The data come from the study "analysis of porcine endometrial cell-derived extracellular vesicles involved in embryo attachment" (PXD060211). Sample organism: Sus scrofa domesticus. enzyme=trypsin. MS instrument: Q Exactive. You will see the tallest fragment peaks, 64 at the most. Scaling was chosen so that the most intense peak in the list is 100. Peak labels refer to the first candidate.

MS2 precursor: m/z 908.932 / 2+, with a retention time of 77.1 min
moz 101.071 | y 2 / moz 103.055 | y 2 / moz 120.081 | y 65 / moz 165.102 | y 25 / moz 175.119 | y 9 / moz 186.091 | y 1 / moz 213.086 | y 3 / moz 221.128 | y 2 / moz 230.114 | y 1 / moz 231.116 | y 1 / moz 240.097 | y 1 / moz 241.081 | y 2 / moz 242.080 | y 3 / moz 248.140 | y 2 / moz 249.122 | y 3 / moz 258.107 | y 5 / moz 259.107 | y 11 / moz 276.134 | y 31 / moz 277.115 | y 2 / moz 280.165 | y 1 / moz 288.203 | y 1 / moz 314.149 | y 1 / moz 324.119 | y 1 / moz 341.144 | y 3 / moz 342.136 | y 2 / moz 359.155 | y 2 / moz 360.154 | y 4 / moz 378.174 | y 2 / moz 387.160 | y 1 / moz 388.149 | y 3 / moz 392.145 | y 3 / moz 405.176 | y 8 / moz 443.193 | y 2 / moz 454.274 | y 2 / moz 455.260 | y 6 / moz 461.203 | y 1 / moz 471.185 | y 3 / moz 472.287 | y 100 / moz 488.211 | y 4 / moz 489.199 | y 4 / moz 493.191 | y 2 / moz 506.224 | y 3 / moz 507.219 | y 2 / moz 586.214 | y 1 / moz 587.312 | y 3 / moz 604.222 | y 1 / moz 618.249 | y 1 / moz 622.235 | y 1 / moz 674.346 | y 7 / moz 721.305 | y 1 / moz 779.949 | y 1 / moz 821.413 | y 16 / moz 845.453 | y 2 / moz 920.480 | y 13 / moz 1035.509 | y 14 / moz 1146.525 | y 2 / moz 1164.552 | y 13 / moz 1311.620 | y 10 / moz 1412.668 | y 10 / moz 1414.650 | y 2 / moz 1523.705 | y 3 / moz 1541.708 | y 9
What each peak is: y1+ = 175.12 | y2+ = 288.20 | y4+ = 472.29 | y5+ = 587.31 | y6+ = 674.35 | y7+ = 821.41 | y8+ = 920.48 | y9+ = 1035.51 | y10+ = 1164.55 | y11+ = 1311.62 | y12+ = 1412.67 | y13+ = 1541.71 | b2+ = 276.13 | b3+ = 405.18 | b4+ = 506.22 | y4-H2O+ = 454.27 | y4-NH3+ = 455.26 | y13-H2O+ = 1523.71 | b2-NH3+ = 259.11 | b3-NH3+ = 388.15 | b4-H2O+ = 488.21 | b4-NH3+ = 489.20 | a2+ = 248.14 | internal-DP = 213.09 | internal-TF-CO = 221.13 | internal-QE-CO = 230.11 | internal-QE-H2O = 240.10 | internal-TF = 249.12 | internal-QE = 258.11 | internal-FE = 277.12 | internal-QET-H2O = 341.14 | internal-QET = 359.16 | internal-FED = 392.15 | internal-TFED = 493.19 | imm Q = 101.07 | imm F = 120.08
Top candidate: FQETFEDVFSDPSLR (confidence 90%)
Mods: none | Explained intensity: 85% | Bond coverage: 12 of 14 | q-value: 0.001 | Protein match: Tartrate-resistant acid phosphatase type 5 (ACP5, P09889) | Protein's organism: Sus scrofa | Neutral mass: 1815.849 Da | Order not fixed by the main ion series: F1-Q2, P12-S13